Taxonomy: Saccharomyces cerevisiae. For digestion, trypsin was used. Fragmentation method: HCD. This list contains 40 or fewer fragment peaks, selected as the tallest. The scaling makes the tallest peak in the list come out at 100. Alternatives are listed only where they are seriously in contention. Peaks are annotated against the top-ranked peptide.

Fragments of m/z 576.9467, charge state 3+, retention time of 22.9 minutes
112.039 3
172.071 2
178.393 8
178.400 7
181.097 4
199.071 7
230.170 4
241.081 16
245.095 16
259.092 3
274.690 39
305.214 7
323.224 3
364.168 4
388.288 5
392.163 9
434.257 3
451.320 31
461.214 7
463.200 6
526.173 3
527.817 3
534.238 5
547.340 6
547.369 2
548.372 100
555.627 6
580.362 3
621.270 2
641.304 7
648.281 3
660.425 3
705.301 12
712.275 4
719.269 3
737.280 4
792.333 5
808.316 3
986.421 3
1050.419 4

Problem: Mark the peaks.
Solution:
172.071: internal NG
241.081: b2-H2O
245.095: internal PM[Oxidation]
259.092: b2
274.690: y2^2+
305.214: whole tag
392.163: internal PM[Oxidation]F
451.320: y1
463.200: internal PM[Oxidation]FA
534.238: internal PM[Oxidation]FAA
548.372: y2
648.281: internal PM[Oxidation]FAAN
719.269: b6-H2O
737.280: b6
808.316: b7
986.421: b10-CH4SO
1050.419: b10

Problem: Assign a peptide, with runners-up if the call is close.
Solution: [Acetyl]-SESPM[Oxidation]FAANGMPK[TMTpro]
Probability: 99%